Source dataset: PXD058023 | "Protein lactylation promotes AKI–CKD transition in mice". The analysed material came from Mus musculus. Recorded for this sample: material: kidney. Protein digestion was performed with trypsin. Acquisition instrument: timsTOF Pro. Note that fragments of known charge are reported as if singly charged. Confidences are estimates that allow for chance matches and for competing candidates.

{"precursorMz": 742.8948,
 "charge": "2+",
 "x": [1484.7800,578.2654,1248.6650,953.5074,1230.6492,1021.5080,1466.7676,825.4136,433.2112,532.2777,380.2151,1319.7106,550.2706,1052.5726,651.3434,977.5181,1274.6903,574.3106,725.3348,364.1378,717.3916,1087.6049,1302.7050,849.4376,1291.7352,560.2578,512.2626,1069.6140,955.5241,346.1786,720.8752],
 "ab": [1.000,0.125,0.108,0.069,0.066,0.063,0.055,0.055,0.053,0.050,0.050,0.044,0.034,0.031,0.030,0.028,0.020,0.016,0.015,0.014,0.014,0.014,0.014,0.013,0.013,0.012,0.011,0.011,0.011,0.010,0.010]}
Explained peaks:
- 433.2112: b3+
- 532.2777: b4+
- 574.3106: b10++
- 651.3434: b12-H2O++
- 825.4136: y8+
- 953.5074: y9+
- 977.5181: b8+
- 1052.5726: y10+
- 1230.6492: b11-H2O+
- 1248.6650: b11+
- 1319.7106: b12+
- 1484.7800: p+
Plausible peptides: {"TMK[Lactyl]VKPGYLGTAF": 0.90}
Chemical formula: C69H109N15O19S
Share of listed intensity explained: 75%
Cleavages seen: 7 of 12
From protein: Acyl-coenzyme A synthetase ACSM2, mitochondrial (Acsm2, Q8K0L3)
Protein's organism: Mus musculus
Specificity: one end was not made by the enzyme